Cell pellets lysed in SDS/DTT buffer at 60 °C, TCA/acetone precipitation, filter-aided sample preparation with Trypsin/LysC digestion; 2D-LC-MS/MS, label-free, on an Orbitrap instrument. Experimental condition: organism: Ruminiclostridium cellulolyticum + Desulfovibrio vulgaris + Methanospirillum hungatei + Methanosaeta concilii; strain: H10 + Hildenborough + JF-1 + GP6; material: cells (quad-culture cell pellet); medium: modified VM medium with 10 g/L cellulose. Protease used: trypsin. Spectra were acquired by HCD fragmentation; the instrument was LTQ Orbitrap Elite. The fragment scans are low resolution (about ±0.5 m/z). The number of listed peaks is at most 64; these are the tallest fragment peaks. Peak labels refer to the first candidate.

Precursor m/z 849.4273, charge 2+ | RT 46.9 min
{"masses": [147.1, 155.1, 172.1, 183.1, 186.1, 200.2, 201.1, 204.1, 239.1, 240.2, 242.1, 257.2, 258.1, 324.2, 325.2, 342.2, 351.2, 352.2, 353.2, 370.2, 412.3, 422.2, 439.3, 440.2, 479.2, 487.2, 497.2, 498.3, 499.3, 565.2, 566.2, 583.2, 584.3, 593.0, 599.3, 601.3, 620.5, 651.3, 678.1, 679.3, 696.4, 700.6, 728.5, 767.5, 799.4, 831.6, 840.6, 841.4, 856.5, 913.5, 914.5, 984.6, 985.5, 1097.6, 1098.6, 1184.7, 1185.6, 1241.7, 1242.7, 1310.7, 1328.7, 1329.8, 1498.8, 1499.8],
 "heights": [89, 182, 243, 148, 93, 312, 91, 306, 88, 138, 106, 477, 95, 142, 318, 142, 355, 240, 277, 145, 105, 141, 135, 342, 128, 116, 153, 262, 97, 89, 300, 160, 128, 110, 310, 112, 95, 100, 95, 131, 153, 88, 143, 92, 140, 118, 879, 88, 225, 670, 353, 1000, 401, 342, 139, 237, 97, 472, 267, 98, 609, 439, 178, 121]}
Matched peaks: 147.1 = y1; 204.1 = y2; 351.2 = y3; 498.3 = y4; 599.3 = y5; 728.5 = y6; 799.4 = y7; 856.5 = y8; 913.5 = y9; 984.6 = y10; 1097.6 = y11; 1184.7 = y12; 593.0 = y12^2+; 1241.7 = y13; 1328.7 = y14; 1498.8 = y16; 200.2 = b2; 257.2 = b3; 370.2 = b4; 601.3 = b7; 186.1 = y2-18; 1310.7 = y14-18; 183.1 = b2-17; 239.1 = b3-18; 240.2 = b3-17; 353.2 = b4-17; 439.3 = b5-18; 440.2 = b5-17; 696.4 = b8-18; 767.5 = b9-18; 172.1 = a2; 342.2 = a4; 840.6 = parent-18^2+; 499.3 = y4 iso1; 914.5 = y9 iso1; 985.5 = y10 iso1; 1098.6 = y11 iso1; 1185.6 = y12 iso1; 1242.7 = y13 iso1; 1329.8 = y14 iso1; 1499.8 = y16 iso1
Rank 1: QAGLSGSIAGGAETFFGK - almost certain
Chemical formula: C75H116N20O25
Monoisotopic mass: 1696.8420 Da
Precursor error: -1.2 ppm
Explained intensity: 78%
Backbone bonds with an ion: 16 of 17
From protein: Protein-export membrane protein SecG (Ccel_2253, B8I4U0)
Observed mass: 1696.840 Da
Order not fixed by the main ion series: Q1-A2